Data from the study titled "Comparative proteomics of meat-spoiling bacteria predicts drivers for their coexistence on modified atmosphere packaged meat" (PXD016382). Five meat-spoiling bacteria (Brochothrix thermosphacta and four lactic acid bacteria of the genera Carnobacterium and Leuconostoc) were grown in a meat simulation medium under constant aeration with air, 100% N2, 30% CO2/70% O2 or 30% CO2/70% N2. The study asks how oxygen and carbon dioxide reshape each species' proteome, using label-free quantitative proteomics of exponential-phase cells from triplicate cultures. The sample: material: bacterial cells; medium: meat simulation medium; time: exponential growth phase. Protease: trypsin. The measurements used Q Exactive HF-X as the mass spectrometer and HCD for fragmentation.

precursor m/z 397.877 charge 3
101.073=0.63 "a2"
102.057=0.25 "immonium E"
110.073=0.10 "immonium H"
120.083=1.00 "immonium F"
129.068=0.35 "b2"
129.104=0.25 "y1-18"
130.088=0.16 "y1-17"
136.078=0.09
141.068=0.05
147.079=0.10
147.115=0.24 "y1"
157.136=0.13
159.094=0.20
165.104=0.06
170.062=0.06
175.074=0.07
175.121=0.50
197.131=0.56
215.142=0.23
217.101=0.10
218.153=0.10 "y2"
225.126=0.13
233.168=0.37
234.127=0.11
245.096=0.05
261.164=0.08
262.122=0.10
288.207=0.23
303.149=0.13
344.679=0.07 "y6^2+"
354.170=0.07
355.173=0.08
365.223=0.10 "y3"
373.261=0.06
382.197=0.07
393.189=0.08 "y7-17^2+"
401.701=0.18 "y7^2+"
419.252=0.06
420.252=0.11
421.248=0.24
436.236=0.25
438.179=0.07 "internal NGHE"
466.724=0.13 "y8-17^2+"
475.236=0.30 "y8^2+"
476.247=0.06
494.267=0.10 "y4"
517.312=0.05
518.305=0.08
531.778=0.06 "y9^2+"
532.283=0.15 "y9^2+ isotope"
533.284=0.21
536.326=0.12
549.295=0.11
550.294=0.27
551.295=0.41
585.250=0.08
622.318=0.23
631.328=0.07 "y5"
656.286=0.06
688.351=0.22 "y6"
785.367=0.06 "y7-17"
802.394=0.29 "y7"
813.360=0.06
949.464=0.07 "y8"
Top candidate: GALFNGHEFAK via the M+1 peak
Confidence: high, 90%
Could also be: EIGEM(ox)LLENK (very low, 5%)
The evidence is split between these peptides.
Chemical formula: C55H79N15O15
Theoretical neutral mass: 1189.5880 Da
Share of listed intensity explained: 45%
Bonds covered: 9 of 10
Measured neutral mass: 1190.609 Da (M+1 peak)